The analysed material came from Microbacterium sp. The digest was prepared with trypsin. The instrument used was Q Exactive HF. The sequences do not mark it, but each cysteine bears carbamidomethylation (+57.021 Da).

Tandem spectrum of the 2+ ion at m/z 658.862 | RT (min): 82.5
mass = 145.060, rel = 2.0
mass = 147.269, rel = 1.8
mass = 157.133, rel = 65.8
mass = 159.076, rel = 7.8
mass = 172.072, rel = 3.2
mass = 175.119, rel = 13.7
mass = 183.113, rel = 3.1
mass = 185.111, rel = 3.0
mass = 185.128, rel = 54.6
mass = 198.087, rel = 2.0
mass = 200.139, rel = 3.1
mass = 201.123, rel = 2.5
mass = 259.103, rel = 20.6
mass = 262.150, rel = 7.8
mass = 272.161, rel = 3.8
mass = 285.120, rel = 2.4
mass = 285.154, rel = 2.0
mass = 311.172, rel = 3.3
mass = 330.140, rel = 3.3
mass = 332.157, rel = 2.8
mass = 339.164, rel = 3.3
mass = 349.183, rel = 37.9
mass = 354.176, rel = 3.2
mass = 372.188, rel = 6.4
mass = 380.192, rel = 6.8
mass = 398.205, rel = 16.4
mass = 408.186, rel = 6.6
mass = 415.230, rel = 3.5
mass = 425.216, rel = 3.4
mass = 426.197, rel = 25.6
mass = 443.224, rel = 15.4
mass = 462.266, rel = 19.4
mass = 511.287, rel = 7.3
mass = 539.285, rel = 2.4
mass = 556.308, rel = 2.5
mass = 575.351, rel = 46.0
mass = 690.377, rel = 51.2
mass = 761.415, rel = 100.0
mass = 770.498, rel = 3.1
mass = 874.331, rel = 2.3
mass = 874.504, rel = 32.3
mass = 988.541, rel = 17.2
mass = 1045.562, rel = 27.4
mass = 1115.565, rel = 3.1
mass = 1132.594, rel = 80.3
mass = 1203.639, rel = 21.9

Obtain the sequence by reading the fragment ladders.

The neutral mass of the precursor (m/z 658.862, 2+) is 1315.709 Da.

The y-ion series, read from the C-terminus, with a start of 19.018 (water plus a proton):
y1 175.119: +156.101 = R
y2 262.150: +87.031 = S
y3 349.183: +87.033 = S
y4 462.266: +113.083 = L/I
y5 575.351: +113.085 = L/I
y6 690.377: +115.026 = D
y7 761.415: +71.038 = A
y8 874.504: +113.089 = L/I
y9 988.541: +114.037 = N
y10 1045.562: +57.021 = G
y11 1132.594: +87.032 = S
y12 1203.639: +71.045 = A
Interval from the last y ion to the full peptide (MH+): 113.08 = L/I

b series, N-terminal end first, starting from the mass of a proton (1.007):
b2 185.128: +184.121 = a gap that fits A + L/I (order open)
b3 272.161: +87.033 = S
b5 443.224: +171.063 = a gap that fits G + N (order open)
b6 556.308: +113.084 = L/I

The peptide IASGNLADLISSR is the match, with a theoretical mass of 1315.710 Da. Telling L from I takes more than these masses.

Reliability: high
Peaks accounted for: 175.119 y1+; 262.150 y2+; 349.183 y3+; 462.266 y4+; 575.351 y5+; 690.377 y6+; 761.415 y7+; 874.504 y8+; 988.541 y9+; 1045.562 y10+; 1132.594 y11+; 1203.639 y12+; 185.128 b2+; 272.161 b3+; 443.224 b5+; 556.308 b6+; 332.157 y3-NH3+; 1115.565 y11-NH3+; 311.172 b4-H2O+; 425.216 b5-H2O+; 426.197 b5-NH3+; 539.285 b6-NH3+; 157.133 a2+; 415.230 a5+; 145.060 internal SG; 159.076 internal AS; 172.072 internal GN; 183.113 internal IS-H2O; 201.123 internal IS; 259.103 internal SGN; 285.154 internal GNL; 330.140 internal ASGN; 372.188 internal SGNL